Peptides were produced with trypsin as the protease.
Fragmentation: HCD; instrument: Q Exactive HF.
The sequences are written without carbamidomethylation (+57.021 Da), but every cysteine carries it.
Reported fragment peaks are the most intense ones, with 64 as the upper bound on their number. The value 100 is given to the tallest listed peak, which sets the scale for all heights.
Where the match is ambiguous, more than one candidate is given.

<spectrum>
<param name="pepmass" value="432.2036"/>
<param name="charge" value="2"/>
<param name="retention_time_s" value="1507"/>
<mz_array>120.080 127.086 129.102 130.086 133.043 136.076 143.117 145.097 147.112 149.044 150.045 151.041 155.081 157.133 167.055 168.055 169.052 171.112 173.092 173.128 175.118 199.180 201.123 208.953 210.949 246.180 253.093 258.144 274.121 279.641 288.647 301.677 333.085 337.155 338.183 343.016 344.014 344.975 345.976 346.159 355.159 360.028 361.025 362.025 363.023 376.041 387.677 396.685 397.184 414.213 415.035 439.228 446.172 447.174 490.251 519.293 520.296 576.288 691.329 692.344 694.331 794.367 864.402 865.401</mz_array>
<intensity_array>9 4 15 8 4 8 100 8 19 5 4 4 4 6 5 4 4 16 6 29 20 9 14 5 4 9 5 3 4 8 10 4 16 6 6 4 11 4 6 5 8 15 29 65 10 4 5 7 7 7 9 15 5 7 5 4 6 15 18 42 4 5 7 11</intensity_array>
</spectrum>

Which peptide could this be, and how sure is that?
ATDHTYR, very strong

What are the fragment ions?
{"imm(Y)": 136.076, "a2": 145.097, "b2-H2O": 155.081, "b2": 173.092, "y1": 175.118, "y4-H2O²⁺": 279.641, "y4²⁺": 288.647, "y5-H2O²⁺": 337.155, "y2": 338.183, "y5²⁺": 346.159, "y6-H2O²⁺": 387.677, "y6²⁺": 396.685, "y6²⁺+i": 397.184, "y3": 439.228, "y4": 576.288, "y5": 691.329}

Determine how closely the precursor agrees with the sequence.
Calculated m/z: 432.2039; error: -0.8 ppm.

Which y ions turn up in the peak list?
y1, y2, y3, y4, y5 and y6.

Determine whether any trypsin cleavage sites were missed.
Zero.

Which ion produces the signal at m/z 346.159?
m/z 346.159 is due to y5²⁺, that is, the last 5 residues (DHTYR), charge 2+.